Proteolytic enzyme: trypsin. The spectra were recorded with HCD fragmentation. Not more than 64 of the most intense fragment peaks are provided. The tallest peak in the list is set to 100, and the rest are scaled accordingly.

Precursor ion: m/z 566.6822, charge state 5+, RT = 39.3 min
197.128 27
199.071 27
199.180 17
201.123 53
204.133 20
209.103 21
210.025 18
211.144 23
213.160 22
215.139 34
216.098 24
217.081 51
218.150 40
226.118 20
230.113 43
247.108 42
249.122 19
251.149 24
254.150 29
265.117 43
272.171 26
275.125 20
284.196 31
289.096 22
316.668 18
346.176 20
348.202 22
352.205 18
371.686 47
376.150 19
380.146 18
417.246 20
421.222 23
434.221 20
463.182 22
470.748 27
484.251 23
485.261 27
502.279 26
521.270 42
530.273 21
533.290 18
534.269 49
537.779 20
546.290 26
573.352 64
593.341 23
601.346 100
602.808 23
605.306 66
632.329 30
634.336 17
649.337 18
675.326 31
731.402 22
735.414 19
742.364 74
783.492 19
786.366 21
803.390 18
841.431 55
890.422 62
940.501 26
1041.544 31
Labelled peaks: 201.123 -> y2-NH3; 218.150 -> y2; 289.096 -> internal AGC(+57.02); 348.202 -> internal PIH; 371.686 -> y7++; 380.146 -> internal SEY; 421.222 -> y8++; 470.748 -> y9++; 485.261 -> internal PIHH; 521.270 -> y10++; 534.269 -> y5; 537.779 -> b10++; 602.808 -> y11++; 605.306 -> y6; 632.329 -> internal PIHHF; 731.402 -> internal PIHHFV; 742.364 -> y7; 841.431 -> y8; 940.501 -> y9; 1041.544 -> y10
Candidate peptides:
1. GQPIHHFVGTSTFSEYTVVHAGC(+57.02)VAK: probable, 90%
Modified residues: carbamidomethylation on C23 | Elemental formula: C127H189N35O37S | Calculated monoisotopic mass: 2828.3704 Da | Precursor mass error: +1.5 ppm | Intensity explained: 37% | Backbone bonds with an ion: 9 of 25 | Precursor neutral mass: 2828.375 Da | Order not fixed by the main ion series: G1-T10, S11-E15, G22-V24, A25-K26
Further peaks fit a co-eluting peptide: AIVIVTVTEGK, charge 2, m/z 565.34; its peaks: 204.133 -> y2; 284.196 -> b3; 434.221 -> y4; 533.290 -> y5; 634.336 -> y6